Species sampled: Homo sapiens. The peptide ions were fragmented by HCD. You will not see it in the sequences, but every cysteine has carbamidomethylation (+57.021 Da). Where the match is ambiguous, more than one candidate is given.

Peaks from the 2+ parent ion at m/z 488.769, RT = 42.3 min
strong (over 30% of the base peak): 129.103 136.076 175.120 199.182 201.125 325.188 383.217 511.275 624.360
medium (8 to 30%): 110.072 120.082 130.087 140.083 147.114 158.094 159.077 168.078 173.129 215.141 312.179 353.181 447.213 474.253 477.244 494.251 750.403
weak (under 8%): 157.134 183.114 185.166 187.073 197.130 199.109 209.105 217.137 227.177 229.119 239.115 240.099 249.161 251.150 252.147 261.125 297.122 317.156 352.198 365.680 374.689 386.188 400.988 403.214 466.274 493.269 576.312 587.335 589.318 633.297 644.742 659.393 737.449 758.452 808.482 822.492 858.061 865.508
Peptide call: [Gln->pyro-Glu]-QGALLQAHR
Reliability: strong, 90%
PTMs: cyclisation to pyroglutamate on the N-terminus
Theoretical neutral mass: 975.5250 Da
Share of listed intensity explained: 44%
Protein match: Exocyst complex component 3 (EXOC3, O60645)
Position in protein: 135-143
Observed mass: 975.523 Da
Order not fixed by the main ion series: none
Annotation: 110.07 = H immonium, 158.09 = y1-NH3, 175.12 = y1, 240.10 = b3, 312.18 = y2, 325.19 = a4, 353.18 = b4, 383.22 = y3, 466.27 = b5, 493.27 = y4-H2O, 494.25 = y4-NH3, 511.28 = y4, 576.31 = b6-H2O, 624.36 = y5, 737.45 = y6, 808.48 = y7, 865.51 = y8